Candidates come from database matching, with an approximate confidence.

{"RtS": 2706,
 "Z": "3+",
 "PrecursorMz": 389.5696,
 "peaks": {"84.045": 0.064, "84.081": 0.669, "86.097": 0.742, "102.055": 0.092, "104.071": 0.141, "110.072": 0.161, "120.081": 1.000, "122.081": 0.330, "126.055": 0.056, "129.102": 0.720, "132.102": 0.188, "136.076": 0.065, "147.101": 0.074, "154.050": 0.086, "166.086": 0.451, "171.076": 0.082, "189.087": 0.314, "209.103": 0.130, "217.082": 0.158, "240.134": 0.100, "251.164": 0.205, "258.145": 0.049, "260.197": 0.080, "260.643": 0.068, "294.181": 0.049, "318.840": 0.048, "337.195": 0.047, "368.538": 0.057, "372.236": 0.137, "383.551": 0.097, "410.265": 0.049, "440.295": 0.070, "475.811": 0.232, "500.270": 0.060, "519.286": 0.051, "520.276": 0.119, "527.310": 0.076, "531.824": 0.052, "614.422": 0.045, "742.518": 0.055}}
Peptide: SEAHKLLQKL, high, 99%
Modified residues: none; Molecular formula: C52H91N15O15; Theoretical neutral mass: 1165.6819 Da; Intensity explained: 40%; Cleavages seen: 6 of 9; Source protein: Anaphase-promoting complex subunit 5 (ANAPC5, Q9UJX4); Organism: Homo sapiens; Measured neutral mass: 1165.687 Da
Fragment assignments:
132.102	y1 +L
260.197	y2 +K
614.422	y5 +LLQ
742.518	y6 +K
440.295	y7 2+ +H
475.811	y8 2+ +A
217.082	b2 +SE
531.824	y9-NH3 2+
189.087	a2
84.045	E-H2O immonium
84.081	K-NH3 immonium
86.097	L/I immonium
102.055	E immonium
110.072	H immonium

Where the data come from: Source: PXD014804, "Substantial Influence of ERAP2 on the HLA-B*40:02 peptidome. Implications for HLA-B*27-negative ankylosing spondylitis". Biological source: Homo sapiens. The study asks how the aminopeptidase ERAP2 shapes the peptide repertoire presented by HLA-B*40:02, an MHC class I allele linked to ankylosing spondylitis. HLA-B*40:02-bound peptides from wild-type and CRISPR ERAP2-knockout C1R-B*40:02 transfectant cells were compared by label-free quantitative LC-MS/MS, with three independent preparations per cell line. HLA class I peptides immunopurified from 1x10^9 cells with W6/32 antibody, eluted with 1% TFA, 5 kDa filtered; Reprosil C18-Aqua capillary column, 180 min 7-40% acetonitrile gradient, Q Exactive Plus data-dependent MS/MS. The spectra come from peptides that were not subjected to protease digestion. Fragmentation was carried out by HCD.